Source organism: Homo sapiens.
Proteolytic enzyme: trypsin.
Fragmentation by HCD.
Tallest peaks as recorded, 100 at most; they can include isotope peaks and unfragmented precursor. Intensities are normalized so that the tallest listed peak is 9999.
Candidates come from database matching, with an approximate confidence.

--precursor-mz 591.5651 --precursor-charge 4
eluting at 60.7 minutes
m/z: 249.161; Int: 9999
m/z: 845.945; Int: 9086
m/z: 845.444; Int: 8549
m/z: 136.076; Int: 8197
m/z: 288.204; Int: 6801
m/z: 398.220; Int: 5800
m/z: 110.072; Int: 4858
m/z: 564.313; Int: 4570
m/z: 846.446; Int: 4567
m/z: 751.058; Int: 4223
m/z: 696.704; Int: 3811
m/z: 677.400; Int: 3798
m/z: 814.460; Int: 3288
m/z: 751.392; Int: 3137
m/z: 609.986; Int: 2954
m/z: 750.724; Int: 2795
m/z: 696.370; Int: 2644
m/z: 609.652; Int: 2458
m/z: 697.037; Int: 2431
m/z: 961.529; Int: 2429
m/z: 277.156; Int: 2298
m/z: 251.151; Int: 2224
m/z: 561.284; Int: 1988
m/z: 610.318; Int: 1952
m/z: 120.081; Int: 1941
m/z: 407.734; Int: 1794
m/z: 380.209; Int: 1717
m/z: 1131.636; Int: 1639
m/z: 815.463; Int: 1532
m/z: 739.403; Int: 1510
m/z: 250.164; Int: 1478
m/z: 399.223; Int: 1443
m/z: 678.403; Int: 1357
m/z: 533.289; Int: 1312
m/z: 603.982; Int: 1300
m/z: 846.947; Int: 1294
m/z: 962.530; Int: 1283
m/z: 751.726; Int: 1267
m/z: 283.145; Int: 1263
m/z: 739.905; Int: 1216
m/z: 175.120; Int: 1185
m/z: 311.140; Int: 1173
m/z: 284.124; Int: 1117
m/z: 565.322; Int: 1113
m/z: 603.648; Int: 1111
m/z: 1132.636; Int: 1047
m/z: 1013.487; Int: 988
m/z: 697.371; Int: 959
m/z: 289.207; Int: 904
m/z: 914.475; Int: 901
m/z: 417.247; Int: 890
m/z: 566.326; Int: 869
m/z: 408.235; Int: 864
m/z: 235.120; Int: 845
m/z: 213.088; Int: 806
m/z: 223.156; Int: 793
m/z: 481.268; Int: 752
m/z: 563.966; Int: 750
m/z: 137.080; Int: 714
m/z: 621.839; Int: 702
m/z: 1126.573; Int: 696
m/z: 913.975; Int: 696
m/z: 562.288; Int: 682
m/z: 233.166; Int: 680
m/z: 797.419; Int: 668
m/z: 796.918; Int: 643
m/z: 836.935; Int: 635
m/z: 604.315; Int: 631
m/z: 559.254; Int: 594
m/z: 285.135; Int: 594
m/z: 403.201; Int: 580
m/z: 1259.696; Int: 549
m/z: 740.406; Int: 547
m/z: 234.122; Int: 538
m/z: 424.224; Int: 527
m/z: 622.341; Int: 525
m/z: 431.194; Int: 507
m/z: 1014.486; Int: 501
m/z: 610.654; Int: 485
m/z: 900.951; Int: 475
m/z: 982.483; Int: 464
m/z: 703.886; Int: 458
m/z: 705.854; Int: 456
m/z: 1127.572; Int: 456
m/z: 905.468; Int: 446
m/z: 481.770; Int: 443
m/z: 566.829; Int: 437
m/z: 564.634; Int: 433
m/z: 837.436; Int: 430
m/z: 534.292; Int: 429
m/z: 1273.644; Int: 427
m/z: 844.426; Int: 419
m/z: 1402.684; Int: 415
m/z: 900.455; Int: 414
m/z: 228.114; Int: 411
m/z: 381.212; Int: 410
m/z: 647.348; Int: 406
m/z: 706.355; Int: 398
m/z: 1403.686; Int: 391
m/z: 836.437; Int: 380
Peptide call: IYFLHPDAFQGLFHLFELR (0.99)
Modified residues: none
Monoisotopic mass: 2362.2263 Da
Precursor mass error: +2.1 ppm
From protein: Toll-like receptor 5 (TLR5, O60602)
Location: 107-125
Organism: Homo sapiens
Residues whose order the peaks leave open: G11-L12
Matched peaks:
  249.161 a2
  845.945 y14++ isotope
  845.444 y14++
  136.076 imm Y
  288.204 y2
  398.220 internal FLH
  110.072 imm H
  564.313 y4
  846.446 y14++ 2nd isotope
  751.058 y18+++ isotope
  696.704 y17+++ isotope
  677.400 y5
  814.460 y6
  751.392 y18+++ 2nd isotope
  609.986 y15+++ isotope
  750.724 y18+++
  696.370 y17+++
  609.652 y15+++
  697.037 y17+++ 2nd isotope
  961.529 y7
  277.156 b2
  251.151 internal LH
  561.284 internal YFLH
  610.318 y15+++ 2nd isotope
  120.081 imm F
  407.734 y6++
  1131.636 y9
  815.463 y6 isotope
  739.403 y12++
  250.164 a2 isotope
  399.223 internal FLH isotope
  678.403 y5 isotope
  846.947 y14++ 3rd isotope
  962.530 y7 isotope
  751.726 y18+++ 3rd isotope
  283.145 internal YF-CO
  739.905 y12++ isotope
  175.120 y1
  311.140 internal YF
  284.124 internal PDA
  565.322 y4 isotope
  1132.636 y9 isotope
  697.371 y17+++ 3rd isotope
  289.207 y2 isotope
  914.475 y15++ isotope
  417.247 y3
  408.235 y6++ isotope
  235.120 internal HP
  213.088 internal PD
  223.156 internal LH-CO
  481.268 y7++
  563.966 y14+++
  137.080 imm Y isotope
  621.839 y10-NH3++
  913.975 y15++
  562.288 internal YFLH isotope
  797.419 y13++ isotope
  796.918 y13++
  836.935 y14-NH3++
  559.254 internal PDAFQ
  285.135 internal FH
  1259.696 y10
  740.406 y12++ 2nd isotope
  424.224 b3
  622.341 y10-NH3++ isotope
  431.194 internal PDAF
  610.654 y15+++ 3rd isotope
  703.886 y11++
  481.770 y7++ isotope
  837.436 y14-NH3++ isotope
  647.348 y16+++
  836.437 y14-H2O++